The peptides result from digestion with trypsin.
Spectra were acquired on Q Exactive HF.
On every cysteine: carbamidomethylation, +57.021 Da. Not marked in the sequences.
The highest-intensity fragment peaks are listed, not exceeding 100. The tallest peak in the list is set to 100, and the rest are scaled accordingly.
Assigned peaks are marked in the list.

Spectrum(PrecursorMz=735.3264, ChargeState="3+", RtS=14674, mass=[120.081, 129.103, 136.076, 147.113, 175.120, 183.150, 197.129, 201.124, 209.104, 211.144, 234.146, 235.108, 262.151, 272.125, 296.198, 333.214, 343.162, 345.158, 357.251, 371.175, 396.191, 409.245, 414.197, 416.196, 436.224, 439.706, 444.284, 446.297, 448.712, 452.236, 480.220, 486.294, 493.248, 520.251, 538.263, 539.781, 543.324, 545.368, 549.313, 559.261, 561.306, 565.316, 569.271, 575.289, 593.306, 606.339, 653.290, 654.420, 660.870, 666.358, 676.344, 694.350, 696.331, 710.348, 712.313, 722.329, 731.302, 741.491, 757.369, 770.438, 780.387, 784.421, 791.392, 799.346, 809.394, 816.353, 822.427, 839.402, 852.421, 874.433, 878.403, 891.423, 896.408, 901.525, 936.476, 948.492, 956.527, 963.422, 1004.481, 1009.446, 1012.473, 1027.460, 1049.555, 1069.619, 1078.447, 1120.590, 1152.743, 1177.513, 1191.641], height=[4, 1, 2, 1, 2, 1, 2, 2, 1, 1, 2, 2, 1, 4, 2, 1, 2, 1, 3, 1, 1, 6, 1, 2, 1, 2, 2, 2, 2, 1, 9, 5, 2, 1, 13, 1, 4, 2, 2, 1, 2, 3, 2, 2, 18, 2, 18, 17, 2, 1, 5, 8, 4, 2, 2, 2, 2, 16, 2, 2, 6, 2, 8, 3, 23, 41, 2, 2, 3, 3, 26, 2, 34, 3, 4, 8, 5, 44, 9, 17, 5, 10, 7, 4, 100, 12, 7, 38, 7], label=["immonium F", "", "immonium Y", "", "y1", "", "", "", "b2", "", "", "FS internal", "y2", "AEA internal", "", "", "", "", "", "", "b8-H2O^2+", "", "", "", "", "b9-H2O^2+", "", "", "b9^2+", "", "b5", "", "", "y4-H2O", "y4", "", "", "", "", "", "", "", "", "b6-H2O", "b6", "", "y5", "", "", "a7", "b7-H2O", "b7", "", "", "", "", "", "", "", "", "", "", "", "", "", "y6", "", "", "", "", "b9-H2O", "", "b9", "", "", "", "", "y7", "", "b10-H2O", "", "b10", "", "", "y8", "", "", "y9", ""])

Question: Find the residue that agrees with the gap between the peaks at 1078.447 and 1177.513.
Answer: The gap amounts to 99.066; the matching residue is valine (V) at residue mass 99.068.

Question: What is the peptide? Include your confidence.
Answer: {"AHAEALTDSMVDFYDEFSR": "99%"}

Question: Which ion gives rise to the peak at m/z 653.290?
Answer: The peak at m/z 653.290 belongs to y5, i.e. the last 5 residues (DEFSR), charge 1+.

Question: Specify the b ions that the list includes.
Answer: b2, b5, b6, b7, b9 and b10.